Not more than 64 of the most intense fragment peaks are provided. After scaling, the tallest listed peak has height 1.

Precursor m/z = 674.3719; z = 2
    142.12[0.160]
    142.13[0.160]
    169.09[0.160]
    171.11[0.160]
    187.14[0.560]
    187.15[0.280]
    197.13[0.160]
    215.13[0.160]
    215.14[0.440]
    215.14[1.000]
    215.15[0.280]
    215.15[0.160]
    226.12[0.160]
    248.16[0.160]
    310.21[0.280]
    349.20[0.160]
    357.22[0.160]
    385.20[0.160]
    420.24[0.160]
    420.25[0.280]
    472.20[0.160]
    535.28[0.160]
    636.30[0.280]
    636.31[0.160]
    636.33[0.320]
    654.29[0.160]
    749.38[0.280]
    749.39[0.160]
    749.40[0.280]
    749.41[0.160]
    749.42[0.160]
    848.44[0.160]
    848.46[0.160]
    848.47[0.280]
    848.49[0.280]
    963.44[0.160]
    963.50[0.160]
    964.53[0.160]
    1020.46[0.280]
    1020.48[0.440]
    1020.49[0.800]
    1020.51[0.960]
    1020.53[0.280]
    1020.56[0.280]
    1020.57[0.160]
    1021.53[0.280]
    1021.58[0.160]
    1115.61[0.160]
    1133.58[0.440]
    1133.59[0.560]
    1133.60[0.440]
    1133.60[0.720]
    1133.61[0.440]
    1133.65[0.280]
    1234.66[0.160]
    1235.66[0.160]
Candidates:
* ITIGDVLTDATTK - 0.99
PTMs: none
Precursor mass error: -0.0 ppm
Share of listed intensity explained: 36%
Backbone bonds with an ion: 11 of 12
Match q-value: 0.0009
Protein match: SMP domain-containing protein (QYE76_033871, A0AAD8QZY1)
Location: 215-227
Taxon: Lolium multiflorum
Interpreted peaks:
m/z 187.14: a_2+
m/z 197.13: b_2-H2O+
m/z 215.14: b_2+
m/z 248.16: y_2+
m/z 310.21: b_3-H2O+
m/z 349.20: y_3+
m/z 420.25: y_4+
m/z 535.28: y_5+
m/z 636.31: y_6+
m/z 749.41: y_7+
m/z 848.47: y_8+
m/z 963.50: y_9+
m/z 1020.51: y_10+
m/z 1115.61: y_11-H2O+
m/z 1133.60: y_11+
m/z 1234.66: y_12+
m/z 1235.66: y_12+ isotope

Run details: The material is from Lolium multiflorum. Sample conditions: material: root. Proteins were digested with trypsin. Data acquired on TripleTOF 6600.